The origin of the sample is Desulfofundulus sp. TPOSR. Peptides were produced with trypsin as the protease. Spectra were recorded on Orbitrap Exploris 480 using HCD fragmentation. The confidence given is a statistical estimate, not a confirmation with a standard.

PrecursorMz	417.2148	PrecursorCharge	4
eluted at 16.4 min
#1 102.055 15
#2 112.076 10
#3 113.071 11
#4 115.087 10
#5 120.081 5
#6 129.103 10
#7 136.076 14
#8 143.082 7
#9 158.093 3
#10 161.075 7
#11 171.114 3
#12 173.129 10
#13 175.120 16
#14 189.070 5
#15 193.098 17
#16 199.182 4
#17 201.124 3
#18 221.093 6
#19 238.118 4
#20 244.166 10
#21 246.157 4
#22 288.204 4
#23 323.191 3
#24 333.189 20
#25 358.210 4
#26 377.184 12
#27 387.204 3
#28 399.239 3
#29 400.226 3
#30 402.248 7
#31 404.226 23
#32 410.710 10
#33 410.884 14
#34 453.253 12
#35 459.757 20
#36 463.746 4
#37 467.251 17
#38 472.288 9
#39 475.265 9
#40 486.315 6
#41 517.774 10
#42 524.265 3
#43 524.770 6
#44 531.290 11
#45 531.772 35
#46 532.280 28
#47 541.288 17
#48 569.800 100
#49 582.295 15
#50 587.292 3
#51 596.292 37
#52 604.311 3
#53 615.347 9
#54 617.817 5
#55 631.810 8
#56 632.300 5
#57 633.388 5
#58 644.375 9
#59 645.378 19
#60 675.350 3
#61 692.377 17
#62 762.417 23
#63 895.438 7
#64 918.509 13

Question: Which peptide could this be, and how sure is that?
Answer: RYSGREALEEAASAR 99%

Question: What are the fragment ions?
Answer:
* 596.29 = b10++
* 531.77 = b9++
* 404.23 = y4+
* 333.19 = y3+
* 467.25 = b8++
* 175.12 = y1+
* 102.06 = Imm-E
* 136.08 = Imm-Y
* 410.71 = b7++
* 475.27 = y5+
* 631.81 = b11++
* 246.16 = y2+
* 587.29 = b10-H2O++
* 604.31 = y6+
* 158.09 = y1-NH3+
* 387.20 = y4-NH3+

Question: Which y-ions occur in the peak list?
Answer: y1, y2, y3, y4, y5 and y6.

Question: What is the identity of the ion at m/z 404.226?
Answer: That's y4+ at m/z 404.226, in other words the last 4 residues (ASAR), charge 1+.